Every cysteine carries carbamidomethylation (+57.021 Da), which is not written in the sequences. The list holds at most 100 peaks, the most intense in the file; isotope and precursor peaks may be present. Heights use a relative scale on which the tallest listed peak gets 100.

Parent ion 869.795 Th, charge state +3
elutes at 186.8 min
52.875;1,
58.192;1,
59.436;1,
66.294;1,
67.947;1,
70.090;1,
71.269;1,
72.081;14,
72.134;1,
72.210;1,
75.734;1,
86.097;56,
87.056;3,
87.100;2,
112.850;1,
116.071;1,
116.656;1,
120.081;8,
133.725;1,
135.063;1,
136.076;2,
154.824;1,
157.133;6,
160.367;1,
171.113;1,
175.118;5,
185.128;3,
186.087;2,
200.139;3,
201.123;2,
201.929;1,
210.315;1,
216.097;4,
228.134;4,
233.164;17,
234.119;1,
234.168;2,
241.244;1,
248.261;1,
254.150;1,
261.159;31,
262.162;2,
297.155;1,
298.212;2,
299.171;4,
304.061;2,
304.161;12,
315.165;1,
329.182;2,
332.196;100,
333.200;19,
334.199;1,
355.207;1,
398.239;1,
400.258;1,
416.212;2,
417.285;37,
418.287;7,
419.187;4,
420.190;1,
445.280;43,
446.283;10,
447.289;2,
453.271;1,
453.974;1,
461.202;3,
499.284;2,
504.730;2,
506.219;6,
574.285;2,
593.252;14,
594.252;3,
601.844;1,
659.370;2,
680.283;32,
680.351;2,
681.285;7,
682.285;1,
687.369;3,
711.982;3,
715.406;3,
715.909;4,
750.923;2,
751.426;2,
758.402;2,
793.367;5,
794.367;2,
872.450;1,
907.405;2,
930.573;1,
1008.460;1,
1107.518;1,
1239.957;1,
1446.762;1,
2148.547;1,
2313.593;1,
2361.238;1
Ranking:
- LFAIPSFELLANLAVTNISSSDER [99%]
Theoretical neutral mass: 2606.3592 Da | Share of listed intensity explained: 89% | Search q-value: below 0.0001 | Protein match: Probable acetate kinase (CNAG_06432, J9W3A6) | Taxon: Cryptococcus neoformans | Measured neutral mass: 2606.363 Da
Explained peaks: 175.118 y1 | 304.161 y2 | 419.187 y3 | 506.219 y4 | 593.252 y5 | 680.283 y6 | 793.367 y7 | 907.405 y8 | 1008.460 y9 | 504.730 y9++ | 1107.518 y10 | 261.159 b2 | 332.196 b3 | 445.280 b4 | 233.164 a2 | 417.285 a4 | 157.133 int AI-CO | 171.113 int AV | 185.128 int AI | 186.087 int AN | 200.139 int NL-CO | 201.123 int VT | 216.097 int TN | 228.134 int NL | 297.155 int VTN-H2O | 298.212 int LLA | 299.171 int LAN | 315.165 int VTN | 329.182 int TNI | 398.239 int NLAV | 416.212 int TNIS | 461.202 int PSFE | 574.285 int PSFEL | 687.369 int PSFELL | 72.081 immonium V | 86.097 immonium L/I | 87.056 immonium N | 120.081 immonium F | 87.100 immonium L/I isotope | 234.168 a2 isotope | 262.162 b2 isotope | 333.200 b3 isotope | 334.199 b3 2nd isotope | 418.287 a4 isotope | 420.190 y3 isotope | 446.283 b4 isotope | 447.289 b4 2nd isotope | 594.252 y5 isotope | 681.285 y6 isotope | 682.285 y6 2nd isotope | 794.367 y7 isotope

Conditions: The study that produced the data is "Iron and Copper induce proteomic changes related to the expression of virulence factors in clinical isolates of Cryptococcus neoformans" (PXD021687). Biological source: Cryptococcus neoformans VNI. Sample details: strain: clinical isolate 2807 (VNI); material: cytoplasmic protein extract of yeast cells; medium: minimal medium. Digestion enzyme: trypsin. Instrument | Q Exactive HF.